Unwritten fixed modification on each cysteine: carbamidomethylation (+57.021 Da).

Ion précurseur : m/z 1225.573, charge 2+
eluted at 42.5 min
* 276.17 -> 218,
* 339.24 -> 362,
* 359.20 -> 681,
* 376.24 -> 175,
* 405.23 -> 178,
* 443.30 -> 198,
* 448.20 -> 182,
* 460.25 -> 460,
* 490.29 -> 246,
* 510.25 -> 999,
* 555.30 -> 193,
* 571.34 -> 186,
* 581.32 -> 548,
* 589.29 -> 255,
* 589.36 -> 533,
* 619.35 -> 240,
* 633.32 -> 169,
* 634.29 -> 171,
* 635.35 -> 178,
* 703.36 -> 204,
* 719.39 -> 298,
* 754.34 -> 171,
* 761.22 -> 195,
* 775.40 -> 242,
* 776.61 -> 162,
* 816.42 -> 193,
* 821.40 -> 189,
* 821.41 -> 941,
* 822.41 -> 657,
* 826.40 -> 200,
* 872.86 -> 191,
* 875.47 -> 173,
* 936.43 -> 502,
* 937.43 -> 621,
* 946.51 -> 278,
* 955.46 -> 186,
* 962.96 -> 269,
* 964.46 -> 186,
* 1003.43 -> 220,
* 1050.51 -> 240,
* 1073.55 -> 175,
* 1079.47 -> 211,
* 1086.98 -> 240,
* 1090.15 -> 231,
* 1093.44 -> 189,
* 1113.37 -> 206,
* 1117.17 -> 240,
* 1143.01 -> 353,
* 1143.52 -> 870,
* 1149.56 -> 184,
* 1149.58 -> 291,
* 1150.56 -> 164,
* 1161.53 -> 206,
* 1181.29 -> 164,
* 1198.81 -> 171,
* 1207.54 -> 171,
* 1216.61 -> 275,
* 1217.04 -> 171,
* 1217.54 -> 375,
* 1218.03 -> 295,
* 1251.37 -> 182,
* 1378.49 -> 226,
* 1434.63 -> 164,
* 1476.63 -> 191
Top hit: TIQFVEGQFVDSYDPTIENTF
ID confidence: 0.90
Mods: none
Formula: C112H160N24O38
Explained intensity: 28%
Backbone bonds with an ion: 8 of 20
Protein match: GTP-binding protein Rheb (RHEB, Q15382)
Location: 23-43
Protein's organism: Homo sapiens
Neutral mass: 2449.131 Da
Ions assigned: y4 (510.25); y7 (821.41); y8 (936.43); b4 (490.29); b5 (589.36); b7 (775.40); b9 (1050.51); b10 (1149.58); b5-18 (571.34); a8 (875.47); precursor-18^2 (1216.61); precursor-17^2 (1217.54); b10+i (1150.56)

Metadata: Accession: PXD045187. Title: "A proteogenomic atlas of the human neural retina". The sample was obtained from Homo sapiens. The sample was digested using chymotrypsin. Measurements were performed with timsTOF Pro 2 as the instrument. Expect fragment mass errors of up to 0.5 m/z.